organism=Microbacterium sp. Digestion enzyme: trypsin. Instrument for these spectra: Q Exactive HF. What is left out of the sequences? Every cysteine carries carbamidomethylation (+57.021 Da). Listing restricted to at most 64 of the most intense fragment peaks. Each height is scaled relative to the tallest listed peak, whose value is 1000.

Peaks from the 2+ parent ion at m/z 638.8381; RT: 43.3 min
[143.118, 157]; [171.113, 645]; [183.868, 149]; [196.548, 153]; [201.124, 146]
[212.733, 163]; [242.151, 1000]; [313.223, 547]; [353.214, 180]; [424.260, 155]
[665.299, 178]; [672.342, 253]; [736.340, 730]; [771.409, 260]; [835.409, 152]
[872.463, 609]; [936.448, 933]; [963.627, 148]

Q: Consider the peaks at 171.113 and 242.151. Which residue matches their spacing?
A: Difference 71.038, in line with alanine (A) (residue mass 71.037).

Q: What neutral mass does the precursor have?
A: That works out to 1275.662 Da: (m/z − 1.00728) × 2.

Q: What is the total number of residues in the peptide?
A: A total of 13 residues.

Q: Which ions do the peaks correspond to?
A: 665.299 [y6], 736.340 [y7 +A], 835.409 [y8 +V], 936.448 [y9 +T], 171.113 [b2 +LG], 242.151 [b3 +A], 672.342 [y7-CH4SO], 771.409 [y8-CH4SO], 872.463 [y9-CH4SO], 424.260 [b5-H2O], 143.118 [a2], 201.124 [int VT]

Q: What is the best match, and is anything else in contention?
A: LGAVTVATNM[Oxidation]AGR [99%]

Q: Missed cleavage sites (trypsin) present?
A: Count: 0.

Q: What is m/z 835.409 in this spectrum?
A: m/z 835.409: y8, the last 8 residues (VATNMAGR), charge 1+.

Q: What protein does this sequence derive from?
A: Protein translocase subunit SecA (secA, A0A147F6V5, Microbacterium testaceum), residues 479 to 491 (not unique: other genes encoding it, 1).